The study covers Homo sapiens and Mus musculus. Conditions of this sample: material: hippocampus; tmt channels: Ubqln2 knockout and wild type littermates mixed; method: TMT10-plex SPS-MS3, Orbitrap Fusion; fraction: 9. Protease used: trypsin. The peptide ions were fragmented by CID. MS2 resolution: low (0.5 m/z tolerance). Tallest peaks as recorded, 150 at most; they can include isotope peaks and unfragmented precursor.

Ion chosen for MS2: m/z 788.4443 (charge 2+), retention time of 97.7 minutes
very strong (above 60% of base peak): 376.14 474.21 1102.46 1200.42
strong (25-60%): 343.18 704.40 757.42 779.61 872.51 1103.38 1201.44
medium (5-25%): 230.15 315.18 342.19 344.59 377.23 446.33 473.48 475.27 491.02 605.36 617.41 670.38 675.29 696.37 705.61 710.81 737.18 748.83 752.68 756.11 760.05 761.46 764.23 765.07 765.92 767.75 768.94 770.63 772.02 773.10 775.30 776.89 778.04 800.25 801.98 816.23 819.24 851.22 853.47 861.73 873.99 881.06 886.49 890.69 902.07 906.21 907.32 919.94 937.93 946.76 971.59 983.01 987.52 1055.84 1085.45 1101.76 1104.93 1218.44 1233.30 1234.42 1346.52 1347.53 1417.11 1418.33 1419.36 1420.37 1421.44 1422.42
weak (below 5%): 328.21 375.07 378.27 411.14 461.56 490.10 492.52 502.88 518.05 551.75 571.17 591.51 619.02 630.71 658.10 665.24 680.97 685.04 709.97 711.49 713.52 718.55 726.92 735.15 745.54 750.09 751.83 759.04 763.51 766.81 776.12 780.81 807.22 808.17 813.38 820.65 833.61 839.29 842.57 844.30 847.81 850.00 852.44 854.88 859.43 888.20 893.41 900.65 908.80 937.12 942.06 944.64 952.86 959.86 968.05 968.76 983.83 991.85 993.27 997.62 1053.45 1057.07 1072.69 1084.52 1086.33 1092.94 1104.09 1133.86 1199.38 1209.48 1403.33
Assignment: (tmt)-LMPVSDVNDK(tmt)
Match confidence: confident
Runners-up: none in contention
Mods: a TMT 6/10/11-plex tag on the N-terminus and a TMT 6/10/11-plex tag on K10
Elemental formula: C63[13C]8H120N14[15N]2O21S
Calculated mass: 1574.8744 Da
Error: -0.2 ppm
Explained intensity: 50%
Bonds covered: 9 of 9
Protein match: Amidophosphoribosyltransferase (Ppat, Q8CIH9)
Taxon: Mus musculus
Precursor neutral mass: 1574.874 Da
Fragment annotation: y1 = 376.14, y2 = 491.02, y3 = 605.36, y4 = 704.40, y6 = 906.21, y8 = 1102.46, y9++ = 617.41, b1 = 343.18, b2 = 474.21, b3 = 571.17, b4 = 670.38, b5 = 757.42, b6 = 872.51, b7 = 971.59, b9 = 1200.42, y7-H2O = 987.52, y8-H2O = 1084.52, a1 = 315.18, a2 = 446.33, precursor-H2O++ = 779.61, y1 iso1 = 377.23, b2 iso1 = 475.27, y6 iso1 = 907.32, y8 iso1 = 1103.38, b9 iso1 = 1201.44